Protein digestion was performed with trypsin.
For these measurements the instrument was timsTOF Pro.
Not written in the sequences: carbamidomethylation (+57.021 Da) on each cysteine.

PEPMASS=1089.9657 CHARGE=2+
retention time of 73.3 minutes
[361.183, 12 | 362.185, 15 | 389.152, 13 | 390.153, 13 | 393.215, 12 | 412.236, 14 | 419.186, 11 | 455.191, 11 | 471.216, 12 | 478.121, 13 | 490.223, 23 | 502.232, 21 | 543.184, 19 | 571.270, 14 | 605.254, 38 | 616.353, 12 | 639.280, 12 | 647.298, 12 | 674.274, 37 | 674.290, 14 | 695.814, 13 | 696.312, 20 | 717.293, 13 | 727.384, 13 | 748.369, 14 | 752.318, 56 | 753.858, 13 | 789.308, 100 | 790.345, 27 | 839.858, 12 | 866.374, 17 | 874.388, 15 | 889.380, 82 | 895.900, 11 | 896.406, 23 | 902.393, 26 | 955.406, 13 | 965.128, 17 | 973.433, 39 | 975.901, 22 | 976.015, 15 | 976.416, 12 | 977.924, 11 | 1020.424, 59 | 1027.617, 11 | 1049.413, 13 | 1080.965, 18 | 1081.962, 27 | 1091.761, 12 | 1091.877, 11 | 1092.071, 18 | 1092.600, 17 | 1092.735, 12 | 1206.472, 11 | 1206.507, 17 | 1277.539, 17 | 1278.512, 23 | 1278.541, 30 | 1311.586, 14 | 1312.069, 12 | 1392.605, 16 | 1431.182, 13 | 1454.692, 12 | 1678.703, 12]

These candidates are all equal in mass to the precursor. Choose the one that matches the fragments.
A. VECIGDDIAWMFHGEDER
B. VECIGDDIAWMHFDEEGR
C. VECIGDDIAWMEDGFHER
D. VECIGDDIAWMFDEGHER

Candidate B.

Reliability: near certain, 99%
Explained peaks: 789.31 (b7); 889.38 (y7); 1020.42 (y8); 752.32 (y6); 973.43 (b9); 605.25 (y5); 674.27 (b6); 902.39 (b8); 490.22 (y4); 896.41 (y15 2+ M+1); 975.90 (y16 2+); 502.23 (b4); 696.31 (y11 2+ M+1); 1080.97 (precursor-H2O 2+); 1206.51 (y9); 1277.54 (y10); 695.81 (y11 2+); 389.15 (b3); 955.41 (b9-H2O); 639.28 (y10 2+); 361.18 (y3); 895.90 (y15 2+)